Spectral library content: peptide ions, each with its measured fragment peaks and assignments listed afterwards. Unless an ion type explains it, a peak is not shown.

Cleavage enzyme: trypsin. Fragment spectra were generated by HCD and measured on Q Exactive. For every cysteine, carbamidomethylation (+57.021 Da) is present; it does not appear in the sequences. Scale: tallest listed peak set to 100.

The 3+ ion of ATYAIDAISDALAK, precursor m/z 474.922
(129.1022 36) y1-H2O
(130.0863 17) y1-NH3
(136.0756 89) immonium Y
(145.0970 25) a2
(147.1126 31) y1
(157.1334 31) int(AI-CO)
(159.0762 13) int(DA-CO)
(173.0919 21) b2
(175.0711 6) int(SD-CO)
(185.1285 11) int(AI)
(187.0712 11) int(DA)
(200.1392 14) y2-H2O
(201.1233 14) y2-NH3
(203.0661 23) int(SD)
(207.1124 22) int(YA-CO)
(218.1497 55) y2
(229.1181 11) int(ID)
(235.1075 35) int(YA)
(237.1231 9) int(TY-CO)
(265.1181 9) int(TY)
(274.1030 60) int(SDA)
(300.1547 16) int(AID)
(318.1443 33) b3-H2O
(331.2336 14) y3
(336.1549 20) b3
(371.1923 8) int(AIDA)
(379.1965 7) a4
(387.1863 24) int(DAIS)
(389.1812 7) b4-H2O
(402.2707 28) y4
(407.1918 24) b4
(463.2186 7) int(YAID)
(517.2973 18) y5
(604.3295 100) y6
(617.2918 6) b6-H2O
(688.3300 7) b7-H2O
(717.4134 13) y7
(788.4474 6) y8
Estimated confidence: very high, 99%

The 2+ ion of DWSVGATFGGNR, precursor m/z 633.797
(88.0398 18) a1
(120.0808 89) immonium F
(159.0915 30) immonium W
(175.1189 33) y1
(228.1342 12) int(VGA)
(274.1183 82) a2
(284.1025 23) b2-H2O
(302.1131 40) b2
(371.1346 36) b3-H2O
(389.1455 15) b3
(403.2037 17) y4
(550.2735 17) y5
(651.3201 20) y6
(722.3571 16) y7
(779.3784 100) y8
(878.4456 24) y9
(965.4790 41) y10
Estimated confidence: very high, 99%